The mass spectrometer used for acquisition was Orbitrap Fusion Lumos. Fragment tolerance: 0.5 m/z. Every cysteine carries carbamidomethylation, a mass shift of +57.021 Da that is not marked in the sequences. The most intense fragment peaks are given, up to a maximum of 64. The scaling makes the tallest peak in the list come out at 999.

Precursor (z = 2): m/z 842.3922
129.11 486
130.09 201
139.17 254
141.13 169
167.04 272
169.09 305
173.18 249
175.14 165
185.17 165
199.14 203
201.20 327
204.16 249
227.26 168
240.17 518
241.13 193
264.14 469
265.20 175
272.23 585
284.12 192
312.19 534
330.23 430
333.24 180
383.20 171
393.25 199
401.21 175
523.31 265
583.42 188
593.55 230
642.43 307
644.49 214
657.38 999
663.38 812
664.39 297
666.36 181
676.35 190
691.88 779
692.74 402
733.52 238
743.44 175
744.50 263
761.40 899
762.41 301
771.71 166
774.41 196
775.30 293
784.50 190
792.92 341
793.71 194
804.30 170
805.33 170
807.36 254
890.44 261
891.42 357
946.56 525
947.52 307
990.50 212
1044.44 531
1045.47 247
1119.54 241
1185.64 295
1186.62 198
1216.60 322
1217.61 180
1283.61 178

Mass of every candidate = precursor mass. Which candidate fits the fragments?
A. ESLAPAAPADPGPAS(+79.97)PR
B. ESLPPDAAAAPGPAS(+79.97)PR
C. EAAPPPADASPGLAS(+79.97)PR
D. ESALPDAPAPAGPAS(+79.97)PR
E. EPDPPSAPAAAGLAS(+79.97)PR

Answer: A
Count of matched b and y ions: 12 for A, 7 for B, 3 for C, 8 for D and 4 for E.

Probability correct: 0.99
Assignments:
  175.14 y1 +R
  272.23 y2 +P
  761.40 y7
  1044.44 y10 +PAD
  1186.62 y12 +AA
  1283.61 y13 +P
  642.43 y13(2+)
  330.23 b3 +ESL
  401.21 b4 +A
  663.38 y7-98
  743.44 y7-18
  946.56 y10-98
  1185.64 y13-98
  199.14 b2-18
  312.19 b3-18
  383.20 b4-18
  792.92 precursor-98(2+)
  762.41 y7 iso1
  1045.47 y10 iso1